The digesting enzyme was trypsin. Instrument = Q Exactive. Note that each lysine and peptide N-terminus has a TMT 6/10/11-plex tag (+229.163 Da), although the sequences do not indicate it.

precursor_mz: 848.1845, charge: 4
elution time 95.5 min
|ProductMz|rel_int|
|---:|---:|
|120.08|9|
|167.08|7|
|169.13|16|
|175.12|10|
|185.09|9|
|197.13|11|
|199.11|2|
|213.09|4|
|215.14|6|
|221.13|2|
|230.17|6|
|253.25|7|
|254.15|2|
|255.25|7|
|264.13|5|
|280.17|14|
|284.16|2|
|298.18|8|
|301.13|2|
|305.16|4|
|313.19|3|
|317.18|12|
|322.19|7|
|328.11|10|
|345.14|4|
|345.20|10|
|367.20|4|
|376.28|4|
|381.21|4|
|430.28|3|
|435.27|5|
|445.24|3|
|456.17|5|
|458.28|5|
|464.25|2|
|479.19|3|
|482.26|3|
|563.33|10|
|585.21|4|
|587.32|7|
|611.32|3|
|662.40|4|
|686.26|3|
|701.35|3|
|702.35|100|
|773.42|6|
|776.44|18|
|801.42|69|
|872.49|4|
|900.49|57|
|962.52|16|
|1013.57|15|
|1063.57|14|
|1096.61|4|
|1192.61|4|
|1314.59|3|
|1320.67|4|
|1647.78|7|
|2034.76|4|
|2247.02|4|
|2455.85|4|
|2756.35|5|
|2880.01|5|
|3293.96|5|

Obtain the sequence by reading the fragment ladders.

The precursor ion (m/z 848.1845, charge 4+) has a neutral mass of 3388.709 Da.

Beginning at water plus a proton (19.018), read the y ions from the C-terminus:
y1 175.12: +156.10 = R
y2 322.19: +147.07 = F
y3 435.27: +113.08 = L/I
y4 563.33: +128.06 = Q
y5 662.40: +99.07 = V
y6 776.44: +114.04 = N
y7 962.52: +186.08 = W
y8 1063.57: +101.05 = T
y9 1192.61: +129.04 = E
y10 1320.67: +128.06 = Q
y(n) 1647.78: +327.11 = a stretch of undetermined residues
Gap from the last y ion to MH+: 1741.94 = a stretch of undetermined residues

Starting from a proton (1.007), the b series reads from the N-terminus:
b1 345.20: +344.19 = D with the terminal +229.16
b2 458.28: +113.08 = L/I
b3 587.32: +129.04 = E
b4 702.35: +115.03 = D
b5 801.42: +99.07 = V
b6 900.49: +99.07 = V
b7 1013.57: +113.08 = L/I

Across the two ladders, b 1013.57 to the complement of y 1647.78: 729.37 = a stretch of undetermined residues

That gives DLEDVVL<gap 729.37><gap 327.11>QETWNVQLFR; these steps do not settle the rest. I and L are not distinguished.

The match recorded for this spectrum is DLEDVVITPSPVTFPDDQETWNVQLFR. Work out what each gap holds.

Gap 729.37 -> TPSPVTF (729.370)
Gap 327.11 -> PDD (327.107)
Whole peptide: calculated 3388.703 Da, measured 3388.709.

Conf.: 0.99
Fragment matches:
  120.08 imm. F
  167.08 internal PS-H2O
  169.13 internal PV-CO
  175.12 y1+
  185.09 internal PS
  197.13 internal PV
  199.11 internal TP
  213.09 internal PD
  215.14 internal IT
  230.17 cleaved tag
  280.17 internal PVT-H2O
  284.16 internal SPV
  298.18 internal PVT
  301.13 internal WN
  305.16 y2-NH3+
  322.19 y2+
  328.11 internal PDD
  345.20 b1+
  381.21 internal PSPV
  430.28 a2+
  435.27 y3+
  445.24 internal PVTF
  456.17 internal PDDQ
  458.28 b2+
  482.26 internal PSPVT
  563.33 y4+
  585.21 internal PDDQE
  587.32 b3+
  662.40 y5+
  686.26 internal PDDQET
  702.35 b4+
  773.42 a5+
  776.44 y6+
  801.42 b5+
  872.49 a6+
  900.49 b6+
  962.52 y7+
  1013.57 b7+
  1063.57 y8+
  1096.61 b8-H2O+
  1192.61 y9+
  1320.67 y10+
  1647.78 y13+